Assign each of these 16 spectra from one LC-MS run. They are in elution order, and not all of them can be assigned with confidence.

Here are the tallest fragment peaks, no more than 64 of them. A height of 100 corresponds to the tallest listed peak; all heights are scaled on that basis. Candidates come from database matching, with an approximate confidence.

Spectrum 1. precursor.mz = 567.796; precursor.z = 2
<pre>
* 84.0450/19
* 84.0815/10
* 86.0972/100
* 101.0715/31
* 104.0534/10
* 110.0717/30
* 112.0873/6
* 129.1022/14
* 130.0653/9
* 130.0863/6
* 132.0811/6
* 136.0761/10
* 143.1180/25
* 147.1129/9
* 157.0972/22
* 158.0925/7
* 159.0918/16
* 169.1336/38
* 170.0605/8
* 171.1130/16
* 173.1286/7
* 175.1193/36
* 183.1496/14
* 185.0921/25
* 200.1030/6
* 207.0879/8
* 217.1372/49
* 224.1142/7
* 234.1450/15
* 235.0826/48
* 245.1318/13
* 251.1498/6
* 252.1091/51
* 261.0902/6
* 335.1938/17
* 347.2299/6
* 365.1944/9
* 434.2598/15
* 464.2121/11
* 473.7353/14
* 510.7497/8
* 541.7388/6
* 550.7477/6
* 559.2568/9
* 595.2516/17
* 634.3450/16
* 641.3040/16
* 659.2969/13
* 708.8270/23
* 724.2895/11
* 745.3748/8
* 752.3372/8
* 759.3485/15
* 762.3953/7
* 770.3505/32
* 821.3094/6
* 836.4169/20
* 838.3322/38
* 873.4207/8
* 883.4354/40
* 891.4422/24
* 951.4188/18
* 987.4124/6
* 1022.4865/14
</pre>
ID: VAQGCEIVTSK
Confidence in the match: very high, 99%
PTMs: none | Explained intensity: 31% | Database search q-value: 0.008
Fragment ions: 84.0450 (imm(E-H2O)); 84.0815 (imm(K-NH3)); 86.0972 (imm(L/I)); 101.0715 (imm(Q)); 129.1022 (y1-H2O); 130.0863 (y1-NH3); 143.1180 (a2); 147.1129 (y1); 171.1130 (b2); 234.1450 (y2); 335.1938 (y3); 434.2598 (y4); 473.7353 (y9-H2O^2); 836.4169 (y8); 883.4354 (b9-H2O)

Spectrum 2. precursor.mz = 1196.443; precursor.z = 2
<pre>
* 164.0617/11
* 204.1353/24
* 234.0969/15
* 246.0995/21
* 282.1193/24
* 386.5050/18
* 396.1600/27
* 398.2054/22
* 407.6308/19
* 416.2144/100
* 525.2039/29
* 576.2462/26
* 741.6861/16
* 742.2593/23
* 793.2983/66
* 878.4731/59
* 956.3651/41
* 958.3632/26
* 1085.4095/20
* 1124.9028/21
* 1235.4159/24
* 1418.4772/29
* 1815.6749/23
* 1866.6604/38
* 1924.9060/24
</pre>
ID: GSHNEGC[Carbamidomethyl]GC[Carbamidomethyl]EFAQYGC[Carbamidomethyl]C[Carbamidomethyl]PDGK picked at isotope +2
Confidence in the match: moderate, 75%
Alternatives: GSHNEGC[Carbamidomethyl]GC[Carbamidomethyl]EFAQ[Deamidated]YGC[Carbamidomethyl]C[Carbamidomethyl]PDGK picked at isotope +1 (very low, 25%)
Deamidation and a 13C precursor both add about 1 Da.
Fragment ions, taking the likeliest candidate: 204.1353 (y2); 282.1193 (b3); 396.1600 (b4); 398.2054 (y4-H2O); 416.2144 (y4); 525.2039 (b5); 576.2462 (y5); 742.2593 (b7); 793.2983 (y7); 956.3651 (y8); 1235.4159 (b11)

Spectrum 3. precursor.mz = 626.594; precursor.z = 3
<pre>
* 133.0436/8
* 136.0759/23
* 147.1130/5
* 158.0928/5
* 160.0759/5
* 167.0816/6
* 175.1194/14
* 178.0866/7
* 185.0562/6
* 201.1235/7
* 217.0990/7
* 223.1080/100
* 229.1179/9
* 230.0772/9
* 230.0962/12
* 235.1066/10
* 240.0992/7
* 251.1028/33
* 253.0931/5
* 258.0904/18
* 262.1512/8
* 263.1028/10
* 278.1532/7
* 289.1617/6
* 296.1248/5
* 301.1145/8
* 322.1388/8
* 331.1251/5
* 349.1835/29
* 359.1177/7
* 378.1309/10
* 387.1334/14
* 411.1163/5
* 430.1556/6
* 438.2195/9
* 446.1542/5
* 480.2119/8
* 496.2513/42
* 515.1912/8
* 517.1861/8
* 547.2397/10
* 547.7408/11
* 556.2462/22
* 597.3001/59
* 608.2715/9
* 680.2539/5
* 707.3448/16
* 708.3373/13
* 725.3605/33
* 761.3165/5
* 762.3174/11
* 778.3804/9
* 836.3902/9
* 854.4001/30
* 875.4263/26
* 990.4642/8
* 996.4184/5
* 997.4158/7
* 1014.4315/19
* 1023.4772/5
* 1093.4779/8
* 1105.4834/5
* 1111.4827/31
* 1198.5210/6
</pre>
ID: SYAN[Deamidated]NESPC[Carbamidomethyl]EQTFSSR
Confidence in the match: low, 55%
Alternatives: SYANN[Deamidated]ESPC[Carbamidomethyl]EQTFSSR (low, 40%)
The peaks do not settle the modification site.
Fragment ions, taking the likeliest candidate: 133.0436 (imm(C(cam))); 136.0759 (imm(Y)); 158.0928 (y1-NH3); 175.1194 (y1); 223.1080 (a2); 230.0772 (internal N[Deamidated]N); 230.0962 (internal PC[Carbamidomethyl]-CO); 235.1066 (internal YA); 251.1028 (b2); 258.0904 (internal PC[Carbamidomethyl]); 262.1512 (y2); 301.1145 (internal AN[Deamidated]N); 322.1388 (b3); 331.1251 (internal NES); 349.1835 (y3); 359.1177 (internal N[Deamidated]NE); 387.1334 (internal PC[Carbamidomethyl]E); 430.1556 (internal AN[Deamidated]NE); 446.1542 (internal N[Deamidated]NES); 496.2513 (y4); 515.1912 (internal PC[Carbamidomethyl]EQ); 547.2397 (y9-H2O^2); 547.7408 (y9-H2O^2 isotope); 556.2462 (y9^2); 597.3001 (y5); 680.2539 (b6); 707.3448 (y6-H2O); 708.3373 (y6-NH3); 725.3605 (y6); 836.3902 (y7-H2O); 854.4001 (y7); 996.4184 (y8-H2O); 1014.4315 (y8); 1093.4779 (y9-H2O); 1111.4827 (y9); 1198.5210 (y10)

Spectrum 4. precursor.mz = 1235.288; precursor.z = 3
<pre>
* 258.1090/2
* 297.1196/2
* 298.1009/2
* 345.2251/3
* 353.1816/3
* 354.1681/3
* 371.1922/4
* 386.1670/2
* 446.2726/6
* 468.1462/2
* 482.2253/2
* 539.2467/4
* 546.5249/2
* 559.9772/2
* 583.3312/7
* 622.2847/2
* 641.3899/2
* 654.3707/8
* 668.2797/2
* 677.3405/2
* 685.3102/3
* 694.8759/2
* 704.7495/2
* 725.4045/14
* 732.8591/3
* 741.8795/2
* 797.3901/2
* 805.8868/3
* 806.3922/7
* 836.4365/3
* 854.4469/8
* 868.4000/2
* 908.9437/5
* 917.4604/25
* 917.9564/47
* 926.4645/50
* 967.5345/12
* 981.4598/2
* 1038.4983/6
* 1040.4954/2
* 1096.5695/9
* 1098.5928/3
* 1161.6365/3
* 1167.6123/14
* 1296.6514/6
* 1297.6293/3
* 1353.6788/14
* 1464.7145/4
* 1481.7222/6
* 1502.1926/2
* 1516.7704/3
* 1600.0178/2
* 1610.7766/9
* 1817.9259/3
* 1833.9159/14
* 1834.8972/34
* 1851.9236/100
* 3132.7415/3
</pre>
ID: no confident match

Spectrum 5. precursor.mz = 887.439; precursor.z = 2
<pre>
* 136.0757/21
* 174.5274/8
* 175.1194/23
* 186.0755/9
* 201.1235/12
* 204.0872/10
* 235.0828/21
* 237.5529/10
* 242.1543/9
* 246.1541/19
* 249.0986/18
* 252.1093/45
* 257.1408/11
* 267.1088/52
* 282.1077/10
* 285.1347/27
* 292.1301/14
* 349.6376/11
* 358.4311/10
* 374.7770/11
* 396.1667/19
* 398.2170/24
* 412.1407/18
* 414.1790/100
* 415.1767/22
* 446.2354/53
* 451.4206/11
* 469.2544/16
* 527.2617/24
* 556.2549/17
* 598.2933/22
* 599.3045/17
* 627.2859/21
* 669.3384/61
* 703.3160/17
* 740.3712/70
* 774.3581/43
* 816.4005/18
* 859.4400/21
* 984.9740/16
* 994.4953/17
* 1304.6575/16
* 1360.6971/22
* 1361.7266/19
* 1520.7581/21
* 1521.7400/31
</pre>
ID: NHC[Carbamidomethyl]GPVIGYAELTNAR picked at isotope +2
Confidence in the match: moderate, 75%
Fragment ions: 136.0757 (imm(Y)); 175.1194 (y1); 235.0828 (b2-NH3); 246.1541 (y2); 252.1093 (b2); 412.1407 (b3); 994.4953 (y9); 1520.7581 (y14)

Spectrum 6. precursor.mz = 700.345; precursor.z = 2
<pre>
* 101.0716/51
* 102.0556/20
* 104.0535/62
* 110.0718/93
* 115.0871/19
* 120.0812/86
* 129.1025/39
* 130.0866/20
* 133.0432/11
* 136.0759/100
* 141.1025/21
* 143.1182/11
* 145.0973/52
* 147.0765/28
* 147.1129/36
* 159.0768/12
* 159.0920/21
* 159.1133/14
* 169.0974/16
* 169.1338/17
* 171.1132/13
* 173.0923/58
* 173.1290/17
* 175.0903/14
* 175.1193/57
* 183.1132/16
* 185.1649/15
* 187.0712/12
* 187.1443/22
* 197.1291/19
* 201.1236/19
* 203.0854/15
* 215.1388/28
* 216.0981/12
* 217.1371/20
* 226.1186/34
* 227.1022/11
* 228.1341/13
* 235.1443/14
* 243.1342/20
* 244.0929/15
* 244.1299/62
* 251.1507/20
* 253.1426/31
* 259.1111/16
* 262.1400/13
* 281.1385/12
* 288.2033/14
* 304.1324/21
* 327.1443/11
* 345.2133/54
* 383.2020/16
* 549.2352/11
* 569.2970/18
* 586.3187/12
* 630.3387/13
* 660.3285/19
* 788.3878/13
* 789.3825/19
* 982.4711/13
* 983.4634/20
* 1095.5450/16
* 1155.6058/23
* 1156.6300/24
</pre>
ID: TAMLTNNMFLDK picked at isotope +1
Confidence in the match: moderate, 75%
Fragment ions: 104.0535 (imm(M)); 120.0812 (imm(F)); 129.1025 (y1-H2O); 130.0866 (y1-NH3); 145.0973 (a2); 147.1129 (y1); 173.0923 (b2); 244.1299 (y2-H2O); 262.1400 (y2); 304.1324 (b3); 982.4711 (y8); 1095.5450 (y9)

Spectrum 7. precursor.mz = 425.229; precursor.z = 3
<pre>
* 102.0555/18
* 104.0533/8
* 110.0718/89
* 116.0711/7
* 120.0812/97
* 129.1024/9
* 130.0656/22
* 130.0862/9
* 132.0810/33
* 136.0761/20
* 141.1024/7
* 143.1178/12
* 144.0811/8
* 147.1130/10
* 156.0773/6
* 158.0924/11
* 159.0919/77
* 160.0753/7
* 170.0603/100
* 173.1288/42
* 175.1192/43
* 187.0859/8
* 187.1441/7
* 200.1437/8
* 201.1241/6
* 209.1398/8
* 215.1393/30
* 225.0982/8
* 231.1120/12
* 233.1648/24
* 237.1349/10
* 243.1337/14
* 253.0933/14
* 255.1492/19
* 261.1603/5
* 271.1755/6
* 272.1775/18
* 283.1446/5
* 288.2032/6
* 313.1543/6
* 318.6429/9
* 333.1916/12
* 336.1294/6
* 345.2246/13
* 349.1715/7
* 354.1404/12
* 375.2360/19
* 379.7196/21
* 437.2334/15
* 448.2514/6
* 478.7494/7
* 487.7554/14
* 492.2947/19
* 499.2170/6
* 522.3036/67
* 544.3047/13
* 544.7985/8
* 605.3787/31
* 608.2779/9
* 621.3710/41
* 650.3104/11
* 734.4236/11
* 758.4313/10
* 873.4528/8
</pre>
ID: WLTDHVFSIR
Confidence in the match: very high, 99%
PTMs: none | Explained intensity: 57% | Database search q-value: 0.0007
Fragment ions: 110.0718 (imm(H)); 120.0812 (imm(F)); 158.0924 (y1-NH3); 159.0919 (imm(W)); 173.1288 (internal SI-CO); 175.1192 (y1); 187.1441 (internal LT-CO); 201.1241 (internal SI); 209.1398 (internal HV-CO); 215.1393 (internal LT); 225.0982 (internal DH-CO); 237.1349 (internal HV); 253.0933 (internal DH); 271.1755 (y2-NH3); 272.1775 (a2); 288.2032 (y2); 336.1294 (internal TDH-H2O); 354.1404 (internal TDH); 375.2360 (y3); 379.7196 (y6^2); 437.2334 (y7^2); 478.7494 (y8-H2O^2); 487.7554 (y8^2); 522.3036 (y4); 621.3710 (y5); 758.4313 (y6); 873.4528 (y7)

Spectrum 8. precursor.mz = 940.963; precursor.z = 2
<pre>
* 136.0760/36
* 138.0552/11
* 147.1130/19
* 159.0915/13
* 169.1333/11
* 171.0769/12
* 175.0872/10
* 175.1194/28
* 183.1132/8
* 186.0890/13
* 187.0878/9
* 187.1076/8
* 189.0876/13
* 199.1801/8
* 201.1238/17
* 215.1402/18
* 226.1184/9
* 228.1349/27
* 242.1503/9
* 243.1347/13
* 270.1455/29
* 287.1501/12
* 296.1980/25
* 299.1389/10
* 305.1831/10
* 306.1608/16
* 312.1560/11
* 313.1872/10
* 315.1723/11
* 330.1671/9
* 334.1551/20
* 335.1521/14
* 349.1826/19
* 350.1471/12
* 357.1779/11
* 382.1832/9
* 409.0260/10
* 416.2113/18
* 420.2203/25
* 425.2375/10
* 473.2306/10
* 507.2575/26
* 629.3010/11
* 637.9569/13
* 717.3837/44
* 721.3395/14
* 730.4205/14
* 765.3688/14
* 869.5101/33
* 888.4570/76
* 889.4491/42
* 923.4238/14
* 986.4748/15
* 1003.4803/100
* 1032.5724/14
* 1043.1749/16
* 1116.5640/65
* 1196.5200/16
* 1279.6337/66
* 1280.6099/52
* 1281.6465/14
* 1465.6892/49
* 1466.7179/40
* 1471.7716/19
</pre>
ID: TSVQWYLN[Deamidated]GNPLSASSR
Confidence in the match: high, 95%
PTMs: deamidation on N8 | Explained intensity: 52% | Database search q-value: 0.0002
Fragment ions: 136.0760 (imm(Y)); 159.0915 (imm(W)); 171.0769 (b2-H2O); 175.1194 (y1); 183.1132 (internal LS-H2O); 187.1076 (internal SV); 189.0876 (b2); 201.1238 (internal LS); 228.1349 (internal VQ); 270.1455 (b3-H2O); 349.1826 (y3); 350.1471 (internal WY); 416.2113 (b4); 420.2203 (y4); 507.2575 (y5); 717.3837 (y7); 765.3688 (b6); 888.4570 (y9); 1003.4803 (y10); 1116.5640 (y11); 1279.6337 (y12); 1465.6892 (y13)

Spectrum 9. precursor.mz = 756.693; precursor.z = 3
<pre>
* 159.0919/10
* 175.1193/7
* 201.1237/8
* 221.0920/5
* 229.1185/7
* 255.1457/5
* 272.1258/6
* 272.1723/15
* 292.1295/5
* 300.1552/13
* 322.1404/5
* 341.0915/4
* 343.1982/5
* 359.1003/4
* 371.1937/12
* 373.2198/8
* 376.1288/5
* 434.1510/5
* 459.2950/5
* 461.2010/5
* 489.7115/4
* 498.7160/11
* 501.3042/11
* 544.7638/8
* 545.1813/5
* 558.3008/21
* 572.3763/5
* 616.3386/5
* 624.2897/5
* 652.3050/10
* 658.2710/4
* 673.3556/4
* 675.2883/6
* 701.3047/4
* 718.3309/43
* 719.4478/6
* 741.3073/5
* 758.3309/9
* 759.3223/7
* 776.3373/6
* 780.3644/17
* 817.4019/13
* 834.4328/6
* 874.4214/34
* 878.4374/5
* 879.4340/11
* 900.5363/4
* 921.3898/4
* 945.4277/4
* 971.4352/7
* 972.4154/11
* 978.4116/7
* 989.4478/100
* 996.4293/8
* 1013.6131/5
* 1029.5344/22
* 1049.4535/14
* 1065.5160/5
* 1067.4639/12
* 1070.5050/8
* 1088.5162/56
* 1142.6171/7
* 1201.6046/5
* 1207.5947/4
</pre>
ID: QSC[Carbamidomethyl]WLTYGAIVN[Deamidated]GVC[Carbamidomethyl]GQTPR
Confidence in the match: very high, 99%
PTMs: carbamidomethylation on C3, deamidation on N12 and carbamidomethylation on C15 | Explained intensity: 69% | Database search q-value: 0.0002
Fragment ions: 159.0919 (imm(W)); 175.1193 (y1); 221.0920 (internal YG); 255.1457 (y2-NH3); 272.1258 (internal VN[Deamidated]G); 272.1723 (y2); 292.1295 (internal YGA); 322.1404 (internal TYG); 359.1003 (b3-NH3); 371.1937 (internal VN[Deamidated]GV); 373.2198 (y3); 376.1288 (b3); 434.1510 (internal SC[Carbamidomethyl]W); 544.7638 (y10^2); 545.1813 (b4-NH3); 558.3008 (y5); 658.2710 (b5-NH3); 675.2883 (b5); 701.3047 (y6-NH3); 718.3309 (y6); 758.3309 (b6-H2O); 776.3373 (b6); 817.4019 (y7); 874.4214 (y8); 921.3898 (b7-H2O); 971.4352 (y9-H2O); 972.4154 (y9-NH3); 978.4116 (b8-H2O); 989.4478 (y9); 996.4293 (b8); 1049.4535 (b9-H2O); 1067.4639 (b9); 1070.5050 (y19^2); 1088.5162 (y10); 1201.6046 (y11)

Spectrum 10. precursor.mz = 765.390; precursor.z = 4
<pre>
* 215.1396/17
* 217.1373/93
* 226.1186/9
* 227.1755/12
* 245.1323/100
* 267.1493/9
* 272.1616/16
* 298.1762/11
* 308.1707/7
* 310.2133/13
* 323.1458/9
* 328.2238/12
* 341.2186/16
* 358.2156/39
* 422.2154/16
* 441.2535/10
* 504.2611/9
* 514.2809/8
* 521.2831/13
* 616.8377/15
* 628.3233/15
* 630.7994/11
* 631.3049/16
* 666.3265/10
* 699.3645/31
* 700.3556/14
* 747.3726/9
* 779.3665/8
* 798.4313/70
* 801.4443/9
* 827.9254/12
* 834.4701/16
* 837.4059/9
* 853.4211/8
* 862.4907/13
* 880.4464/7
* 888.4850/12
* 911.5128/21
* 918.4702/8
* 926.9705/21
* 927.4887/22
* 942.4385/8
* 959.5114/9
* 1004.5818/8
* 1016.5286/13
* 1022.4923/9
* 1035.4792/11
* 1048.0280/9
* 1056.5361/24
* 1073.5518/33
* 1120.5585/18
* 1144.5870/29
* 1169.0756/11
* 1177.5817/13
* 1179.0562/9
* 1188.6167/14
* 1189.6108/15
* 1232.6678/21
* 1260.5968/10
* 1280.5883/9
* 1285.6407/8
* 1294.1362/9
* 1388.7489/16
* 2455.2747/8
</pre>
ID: IMLLTMNGAGTTPTHETVNYIVANHVMK picked at isotope +2
Confidence in the match: low, 55%
Alternatives: IMLLTMN[Deamidated]GAGTTPTHETVNYIVANHVMK picked at isotope +1 (low, 40%)
Deamidation and a 13C precursor both add about 1 Da.
Fragment ions, taking the likeliest candidate: 215.1396 (internal LT); 217.1373 (a2); 227.1755 (internal LL); 245.1323 (b2); 310.2133 (internal LLT-H2O); 323.1458 (internal ANH); 328.2238 (internal LLT); 358.2156 (b3); 422.2154 (internal VANH); 514.2809 (y4); 628.3233 (y5); 699.3645 (y6); 747.3726 (y21^3); 798.4313 (y7); 827.9254 (y14^2); 911.5128 (y8); 918.4702 (y16-NH3^2); 926.9705 (y16^2); 927.4887 (b9-H2O); 1048.0280 (y19-NH3^2); 1056.5361 (y19^2); 1120.5585 (y21^2); 1169.0756 (y22-NH3^2); 1177.5817 (y22^2); 1188.6167 (y10); 1189.6108 (y10 isotope); 1388.7489 (y12)

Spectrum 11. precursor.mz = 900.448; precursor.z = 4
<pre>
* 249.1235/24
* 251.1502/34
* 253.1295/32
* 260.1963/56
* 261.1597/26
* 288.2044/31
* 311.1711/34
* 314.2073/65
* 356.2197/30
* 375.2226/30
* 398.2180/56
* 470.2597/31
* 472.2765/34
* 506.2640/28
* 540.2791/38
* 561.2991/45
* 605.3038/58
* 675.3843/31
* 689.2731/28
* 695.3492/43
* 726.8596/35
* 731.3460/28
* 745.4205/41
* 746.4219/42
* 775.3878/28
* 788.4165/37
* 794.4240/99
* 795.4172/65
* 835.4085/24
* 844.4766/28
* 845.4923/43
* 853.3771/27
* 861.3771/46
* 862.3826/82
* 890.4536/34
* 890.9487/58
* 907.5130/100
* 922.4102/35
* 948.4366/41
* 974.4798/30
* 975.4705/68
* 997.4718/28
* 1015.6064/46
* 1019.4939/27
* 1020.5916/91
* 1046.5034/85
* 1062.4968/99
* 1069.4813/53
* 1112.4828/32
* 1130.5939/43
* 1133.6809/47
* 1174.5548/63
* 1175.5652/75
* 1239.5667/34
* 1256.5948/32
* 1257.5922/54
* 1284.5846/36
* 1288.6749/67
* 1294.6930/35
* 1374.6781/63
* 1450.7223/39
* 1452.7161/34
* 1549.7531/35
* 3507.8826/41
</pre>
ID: IHFPAEVLLLC[Carbamidomethyl]PNQTVTNDQMINNEQADMIK picked at isotope +2
Confidence in the match: moderate, 80%
Fragment ions: 251.1502 (b2); 260.1963 (y2); 398.2180 (b3); 506.2640 (y4); 540.2791 (internal PNQTV); 695.3492 (b6); 794.4240 (b7); 907.5130 (b8); 948.4366 (y8); 1020.5916 (b9); 1062.4968 (y9); 1133.6809 (b10); 1175.5652 (y10)

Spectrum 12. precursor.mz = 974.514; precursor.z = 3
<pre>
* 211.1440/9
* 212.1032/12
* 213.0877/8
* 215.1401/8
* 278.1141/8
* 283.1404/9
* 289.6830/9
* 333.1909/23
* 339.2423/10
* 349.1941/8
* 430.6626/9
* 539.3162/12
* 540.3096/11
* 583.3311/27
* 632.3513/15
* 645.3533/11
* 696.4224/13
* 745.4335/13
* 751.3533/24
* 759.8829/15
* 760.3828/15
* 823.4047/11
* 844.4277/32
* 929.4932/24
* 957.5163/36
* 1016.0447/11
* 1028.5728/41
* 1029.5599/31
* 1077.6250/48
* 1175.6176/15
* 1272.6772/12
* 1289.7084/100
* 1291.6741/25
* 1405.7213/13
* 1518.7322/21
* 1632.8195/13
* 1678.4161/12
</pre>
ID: KPIFWQEVFDNNIPDPNAVIHIWK picked at isotope +1
Confidence in the match: high, 90%
PTMs: none | Explained intensity: 65% | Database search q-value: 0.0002
Fragment ions: 211.1440 (internal PI); 212.1032 (internal PN); 213.0877 (internal PD); 283.1404 (internal PNA); 333.1909 (y2); 339.2423 (b3); 539.3162 (y9^2); 583.3311 (y4); 632.3513 (internal PNAVIH); 645.3533 (y11^2); 696.4224 (y5); 751.3533 (b12-NH3^2); 759.8829 (b12^2); 760.3828 (b12^2 isotope); 929.4932 (b7); 1028.5728 (b8); 1077.6250 (y9); 1175.6176 (b9); 1272.6772 (y11-NH3); 1289.7084 (y11); 1518.7322 (b12)

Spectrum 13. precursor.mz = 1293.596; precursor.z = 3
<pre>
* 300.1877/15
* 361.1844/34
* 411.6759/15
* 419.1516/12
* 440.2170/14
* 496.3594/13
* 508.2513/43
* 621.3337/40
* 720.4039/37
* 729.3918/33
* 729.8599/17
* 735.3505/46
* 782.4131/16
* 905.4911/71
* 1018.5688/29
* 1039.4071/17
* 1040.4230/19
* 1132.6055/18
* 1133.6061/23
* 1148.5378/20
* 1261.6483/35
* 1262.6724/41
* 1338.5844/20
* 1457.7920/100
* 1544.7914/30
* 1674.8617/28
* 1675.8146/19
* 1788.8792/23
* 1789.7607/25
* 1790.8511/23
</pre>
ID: SVIPYEYHSFDFC[Carbamidomethyl]TVN[Deamidated]EDESPVENLGQVLFGER picked at isotope +1
Confidence in the match: low, 55%
Alternatives: SVIPYEYHSFDFC[Carbamidomethyl]TVNEDESPVENLGQVLFGER picked at isotope +2 (very low, 30%)
Deamidation and a 13C precursor both add about 1 Da.
Fragment ions, taking the likeliest candidate: 300.1877 (b3); 361.1844 (y3); 440.2170 (internal PVEN); 508.2513 (y4); 621.3337 (y5); 720.4039 (y6); 729.3918 (y13^2); 905.4911 (y8); 1018.5688 (y9); 1132.6055 (y10); 1133.6061 (y10 isotope); 1261.6483 (y11); 1338.5844 (b11); 1457.7920 (y13); 1544.7914 (y14); 1788.8792 (y16); 1789.7607 (y30^2)

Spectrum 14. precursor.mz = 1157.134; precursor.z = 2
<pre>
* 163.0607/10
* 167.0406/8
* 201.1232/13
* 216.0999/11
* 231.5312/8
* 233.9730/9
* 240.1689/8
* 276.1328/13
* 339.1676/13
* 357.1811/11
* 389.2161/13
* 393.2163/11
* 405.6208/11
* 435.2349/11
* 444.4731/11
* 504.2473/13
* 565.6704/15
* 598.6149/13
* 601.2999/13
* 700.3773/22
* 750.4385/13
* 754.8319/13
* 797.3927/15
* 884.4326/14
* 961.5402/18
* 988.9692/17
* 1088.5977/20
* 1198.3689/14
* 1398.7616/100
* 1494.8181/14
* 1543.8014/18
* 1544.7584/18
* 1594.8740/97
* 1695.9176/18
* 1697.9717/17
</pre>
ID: EVAGFLTPVPGGVGPMTVAMLIR picked at isotope +1
Confidence in the match: high, 90%
PTMs: none | Explained intensity: 52% | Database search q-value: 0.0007
Fragment ions: 201.1232 (a2); 276.1328 (internal AGF); 339.1676 (b4-H2O); 357.1811 (b4); 389.2161 (internal AGFL); 504.2473 (b5); 700.3773 (b7-H2O); 1088.5977 (y10); 1398.7616 (y14); 1594.8740 (y16); 1695.9176 (y17)

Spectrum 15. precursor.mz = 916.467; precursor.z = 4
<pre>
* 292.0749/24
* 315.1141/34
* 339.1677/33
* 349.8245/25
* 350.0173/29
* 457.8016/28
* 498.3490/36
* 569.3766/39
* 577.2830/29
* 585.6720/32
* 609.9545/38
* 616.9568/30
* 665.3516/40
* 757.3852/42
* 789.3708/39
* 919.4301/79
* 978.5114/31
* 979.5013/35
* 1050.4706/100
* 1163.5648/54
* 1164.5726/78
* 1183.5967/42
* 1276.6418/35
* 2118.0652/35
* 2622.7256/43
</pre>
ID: QNIFFAHQTIQNAC[Carbamidomethyl]ATQALINLLMNVEDTDVK picked at isotope +2
Confidence in the match: low, 55%
Fragment ions: 339.1677 (b3-NH3); 577.2830 (y5); 757.3852 (b13^2); 919.4301 (y8); 1050.4706 (y9); 1163.5648 (y10); 1164.5726 (y10 isotope); 1183.5967 (b10-NH3); 1276.6418 (y11)

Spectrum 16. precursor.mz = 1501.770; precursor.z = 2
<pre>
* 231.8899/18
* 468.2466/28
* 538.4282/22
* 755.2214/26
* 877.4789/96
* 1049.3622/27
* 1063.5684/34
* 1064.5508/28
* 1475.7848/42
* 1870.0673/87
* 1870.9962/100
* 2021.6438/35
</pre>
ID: QAIDDDSSQTAPILAGLLEWPQALYASK picked at isotope +1
Confidence in the match: low, 60%
Fragment ions: 468.2466 (y4); 877.4789 (y8); 1063.5684 (y9); 1475.7848 (y13); 1870.0673 (y17)

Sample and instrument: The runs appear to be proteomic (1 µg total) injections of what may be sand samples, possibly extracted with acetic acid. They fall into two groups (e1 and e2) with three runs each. Proteins were proteolysed with trypsin. Acquired with HCD fragmentation.